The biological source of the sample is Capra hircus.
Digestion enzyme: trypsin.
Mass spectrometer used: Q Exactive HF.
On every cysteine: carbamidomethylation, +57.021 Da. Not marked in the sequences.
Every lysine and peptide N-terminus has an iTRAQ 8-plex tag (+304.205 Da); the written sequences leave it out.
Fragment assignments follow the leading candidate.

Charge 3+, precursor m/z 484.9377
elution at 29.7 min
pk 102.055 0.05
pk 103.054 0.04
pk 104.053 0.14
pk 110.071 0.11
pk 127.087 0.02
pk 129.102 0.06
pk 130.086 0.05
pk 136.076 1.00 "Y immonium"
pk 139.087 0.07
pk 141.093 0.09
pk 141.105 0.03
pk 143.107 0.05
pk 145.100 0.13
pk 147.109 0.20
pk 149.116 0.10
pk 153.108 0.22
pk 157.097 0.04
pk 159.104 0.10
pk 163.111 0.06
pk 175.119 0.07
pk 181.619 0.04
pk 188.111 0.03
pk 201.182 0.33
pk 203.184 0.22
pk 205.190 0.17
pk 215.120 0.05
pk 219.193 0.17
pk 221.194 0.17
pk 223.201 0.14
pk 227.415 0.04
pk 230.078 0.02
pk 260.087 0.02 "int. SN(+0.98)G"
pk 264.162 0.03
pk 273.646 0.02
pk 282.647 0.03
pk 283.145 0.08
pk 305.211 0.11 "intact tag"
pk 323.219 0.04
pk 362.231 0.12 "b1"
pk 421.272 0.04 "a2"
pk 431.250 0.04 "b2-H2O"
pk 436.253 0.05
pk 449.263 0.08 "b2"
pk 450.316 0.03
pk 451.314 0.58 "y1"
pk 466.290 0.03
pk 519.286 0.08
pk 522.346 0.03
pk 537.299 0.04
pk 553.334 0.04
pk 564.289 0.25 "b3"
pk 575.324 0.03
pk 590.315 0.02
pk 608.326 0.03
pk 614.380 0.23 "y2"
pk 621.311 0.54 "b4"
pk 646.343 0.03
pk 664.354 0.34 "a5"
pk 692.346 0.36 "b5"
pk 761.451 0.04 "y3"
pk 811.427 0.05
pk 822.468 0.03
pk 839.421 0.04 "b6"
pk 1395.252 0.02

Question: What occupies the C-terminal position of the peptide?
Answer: K, that is, lysine.

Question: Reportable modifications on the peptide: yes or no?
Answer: Yes. On the peptide: deamidation on N3.

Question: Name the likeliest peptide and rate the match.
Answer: GSN(+0.98)GAFYK (99%)

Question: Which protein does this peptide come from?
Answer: FMR1 autosomal homolog 2 (FXR2, A0A452DQC7), residues 20 to 27 (shared; other genes: 7).

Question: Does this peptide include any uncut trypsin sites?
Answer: No missed sites.

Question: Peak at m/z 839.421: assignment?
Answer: What appears at m/z 839.421 is b6, namely the first 6 residues (GSNGAF), charge 1+.

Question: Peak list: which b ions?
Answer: b1, b2, b3, b4, b5 and b6.